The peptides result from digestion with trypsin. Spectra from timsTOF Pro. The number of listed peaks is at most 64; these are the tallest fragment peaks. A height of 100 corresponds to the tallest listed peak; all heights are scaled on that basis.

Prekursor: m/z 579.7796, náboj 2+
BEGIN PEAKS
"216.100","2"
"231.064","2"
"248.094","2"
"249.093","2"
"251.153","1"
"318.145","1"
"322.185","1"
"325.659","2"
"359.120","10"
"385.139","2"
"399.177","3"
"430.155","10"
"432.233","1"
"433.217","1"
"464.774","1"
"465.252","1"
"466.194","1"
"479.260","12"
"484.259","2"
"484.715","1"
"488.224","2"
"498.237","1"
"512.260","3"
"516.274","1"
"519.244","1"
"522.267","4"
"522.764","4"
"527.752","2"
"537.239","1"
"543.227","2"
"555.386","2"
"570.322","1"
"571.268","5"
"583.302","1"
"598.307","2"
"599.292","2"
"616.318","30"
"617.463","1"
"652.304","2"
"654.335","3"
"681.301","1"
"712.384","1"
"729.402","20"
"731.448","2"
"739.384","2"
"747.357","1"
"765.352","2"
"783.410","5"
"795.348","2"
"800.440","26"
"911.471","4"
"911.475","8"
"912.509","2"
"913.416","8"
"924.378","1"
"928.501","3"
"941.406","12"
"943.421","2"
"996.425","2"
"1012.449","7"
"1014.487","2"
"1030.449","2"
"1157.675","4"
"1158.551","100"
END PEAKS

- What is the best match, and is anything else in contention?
  DDQALHNFAK
Match confidence: confident, 99%

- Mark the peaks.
  b2 = 231.064, int. ALH = 322.185, b3 = 359.120, int. HNF = 399.177, b4 = 430.155, y4 = 479.260, int. LHNF = 512.260, y9++ = 522.267, y9++ iso1 = 522.764, prec-NH3++ = 571.268, y5-NH3 = 599.292, y5 = 616.318, y6-NH3 = 712.384, y6 = 729.402, y7-NH3 = 783.410, y7 = 800.440, y8-NH3 = 911.475, a8 = 913.416, b8-NH3 = 924.378, y8 = 928.501, b8 = 941.406, b9 = 1012.449, prec = 1158.551

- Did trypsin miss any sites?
  None were missed.